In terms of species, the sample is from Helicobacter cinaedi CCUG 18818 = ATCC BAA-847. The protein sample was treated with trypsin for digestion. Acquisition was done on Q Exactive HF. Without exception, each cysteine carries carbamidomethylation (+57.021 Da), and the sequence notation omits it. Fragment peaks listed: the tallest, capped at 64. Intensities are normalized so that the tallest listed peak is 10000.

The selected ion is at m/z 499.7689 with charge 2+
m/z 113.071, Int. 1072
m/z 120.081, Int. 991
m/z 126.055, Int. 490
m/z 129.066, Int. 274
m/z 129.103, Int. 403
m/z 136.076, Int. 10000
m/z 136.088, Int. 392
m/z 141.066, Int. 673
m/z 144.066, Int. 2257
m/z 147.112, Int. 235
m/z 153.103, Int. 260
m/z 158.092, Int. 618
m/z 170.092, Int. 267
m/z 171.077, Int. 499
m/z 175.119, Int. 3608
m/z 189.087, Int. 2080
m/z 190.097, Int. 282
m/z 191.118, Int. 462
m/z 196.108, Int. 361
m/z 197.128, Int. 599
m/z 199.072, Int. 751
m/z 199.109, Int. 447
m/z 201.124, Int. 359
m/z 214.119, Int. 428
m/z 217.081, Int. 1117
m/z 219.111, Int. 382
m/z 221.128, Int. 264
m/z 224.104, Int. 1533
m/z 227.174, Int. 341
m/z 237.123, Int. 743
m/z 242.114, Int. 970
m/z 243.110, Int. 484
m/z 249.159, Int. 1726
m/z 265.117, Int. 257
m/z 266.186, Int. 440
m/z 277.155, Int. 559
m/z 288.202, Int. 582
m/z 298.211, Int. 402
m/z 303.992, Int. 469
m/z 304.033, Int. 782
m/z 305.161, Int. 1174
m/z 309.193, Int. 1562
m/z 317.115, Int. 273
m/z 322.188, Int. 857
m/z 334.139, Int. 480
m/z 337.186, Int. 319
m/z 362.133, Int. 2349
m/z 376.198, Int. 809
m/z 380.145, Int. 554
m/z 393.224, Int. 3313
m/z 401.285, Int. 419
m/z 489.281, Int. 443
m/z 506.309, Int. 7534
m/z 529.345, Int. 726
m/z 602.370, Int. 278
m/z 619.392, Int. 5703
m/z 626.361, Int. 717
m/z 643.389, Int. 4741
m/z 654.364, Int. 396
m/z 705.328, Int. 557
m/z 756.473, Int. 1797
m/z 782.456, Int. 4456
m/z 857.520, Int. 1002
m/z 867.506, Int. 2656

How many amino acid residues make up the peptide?
It has 8 residues.

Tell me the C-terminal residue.
Arginine (R).

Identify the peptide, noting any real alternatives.
DTYLLAFR [99%]

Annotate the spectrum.
  120.081 F immonium
  136.076 Y immonium
  158.092 y1-17
  175.119 y1
  189.087 a2
  191.118 AF-28 internal
  199.072 b2-18
  217.081 b2
  219.111 AF internal
  227.174 LL internal
  237.123 TY-28 internal
  249.159 YL-28 internal
  265.117 TY internal
  277.155 YL internal
  298.211 LLA internal
  305.161 y2-17
  322.188 y2
  362.133 b3-18
  376.198 y3-17
  380.145 b3
  393.224 y3
  489.281 y4-17
  506.309 y4
  602.370 y5-17
  619.392 y5
  782.456 y6